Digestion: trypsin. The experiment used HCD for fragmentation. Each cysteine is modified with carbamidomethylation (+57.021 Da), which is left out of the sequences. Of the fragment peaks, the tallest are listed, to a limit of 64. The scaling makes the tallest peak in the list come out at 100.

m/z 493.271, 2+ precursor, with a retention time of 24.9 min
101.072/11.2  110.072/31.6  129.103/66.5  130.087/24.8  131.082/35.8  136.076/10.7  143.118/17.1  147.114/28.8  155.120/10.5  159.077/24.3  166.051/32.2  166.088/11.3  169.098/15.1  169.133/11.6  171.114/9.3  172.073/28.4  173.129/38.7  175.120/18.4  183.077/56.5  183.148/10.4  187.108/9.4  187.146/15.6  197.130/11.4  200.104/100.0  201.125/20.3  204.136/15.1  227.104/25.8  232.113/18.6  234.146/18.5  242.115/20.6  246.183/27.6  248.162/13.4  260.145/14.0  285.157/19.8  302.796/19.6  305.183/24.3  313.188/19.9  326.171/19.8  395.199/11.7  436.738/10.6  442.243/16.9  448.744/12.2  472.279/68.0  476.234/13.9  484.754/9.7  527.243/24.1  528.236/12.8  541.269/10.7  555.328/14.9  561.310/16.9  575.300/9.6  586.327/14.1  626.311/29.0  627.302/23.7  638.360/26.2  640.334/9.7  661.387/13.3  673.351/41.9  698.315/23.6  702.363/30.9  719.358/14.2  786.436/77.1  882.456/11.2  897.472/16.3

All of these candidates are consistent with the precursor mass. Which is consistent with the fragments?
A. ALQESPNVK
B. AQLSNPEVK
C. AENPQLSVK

AQLSNPEVK, choice B. Matched b and y ions by option: 5 for A, 8 for B and 2 for C.

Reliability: 99%
Identified fragments:
101.072	imm(Q)
129.103	y1-H2O
130.087	y1-NH3
147.114	y1
183.077	b2-NH3
200.104	b2
246.183	y2
313.188	b3
326.171	internal PEV
448.744	y8-H2O²⁺
472.279	y4
484.754	prec-NH3²⁺
586.327	y5
673.351	y6
786.436	y7
897.472	y8-NH3
Probable second peptide in the scan: NGLM[+15.9949]LHTGK (2+, m/z 493.76): b2 172.073, y2 204.136, b3 285.157, y3 305.183, y4 442.243, y5 555.328, y6 702.363